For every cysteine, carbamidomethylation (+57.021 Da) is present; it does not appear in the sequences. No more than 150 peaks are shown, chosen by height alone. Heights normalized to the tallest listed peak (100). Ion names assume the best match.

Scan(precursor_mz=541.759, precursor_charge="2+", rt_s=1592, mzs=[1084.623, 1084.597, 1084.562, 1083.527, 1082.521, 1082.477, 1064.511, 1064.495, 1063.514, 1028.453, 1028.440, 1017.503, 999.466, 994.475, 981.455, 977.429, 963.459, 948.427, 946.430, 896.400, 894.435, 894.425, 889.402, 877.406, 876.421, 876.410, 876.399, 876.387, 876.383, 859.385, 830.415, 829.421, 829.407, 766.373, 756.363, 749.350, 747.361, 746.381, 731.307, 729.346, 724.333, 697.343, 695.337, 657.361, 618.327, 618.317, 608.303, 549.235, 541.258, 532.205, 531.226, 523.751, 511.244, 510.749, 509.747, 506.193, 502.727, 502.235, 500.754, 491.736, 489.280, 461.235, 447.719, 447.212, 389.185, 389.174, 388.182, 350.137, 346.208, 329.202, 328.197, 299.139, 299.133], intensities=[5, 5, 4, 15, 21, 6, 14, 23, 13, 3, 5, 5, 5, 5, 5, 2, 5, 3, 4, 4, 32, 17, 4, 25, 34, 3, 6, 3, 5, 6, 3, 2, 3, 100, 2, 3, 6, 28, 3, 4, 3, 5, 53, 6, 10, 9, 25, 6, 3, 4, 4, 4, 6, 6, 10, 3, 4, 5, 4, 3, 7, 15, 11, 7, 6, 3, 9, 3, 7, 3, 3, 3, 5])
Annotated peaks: y3 = 346.21; y4 = 461.24; y5 = 608.30; y6 = 695.34; y7 = 766.37; y8 = 894.44; y8++ = 447.72; y9 = 981.46; b4 = 388.18; y3-H2O = 328.20; y7-NH3 = 749.35; y8-H2O = 876.42; y8-NH3 = 877.41; y9-H2O = 963.46; b3-H2O = 299.13; internal SFD = 350.14
Candidates, best first: {"TSQASFDQAK": 0.99}
Modified residues: none; Intensity explained: 48%; Backbone bonds with an ion: 7 of 9; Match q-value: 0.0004

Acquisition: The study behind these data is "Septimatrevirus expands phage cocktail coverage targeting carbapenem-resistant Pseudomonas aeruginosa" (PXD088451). Proteins were cut into peptides with trypsin. Acquired on timsTOF HT.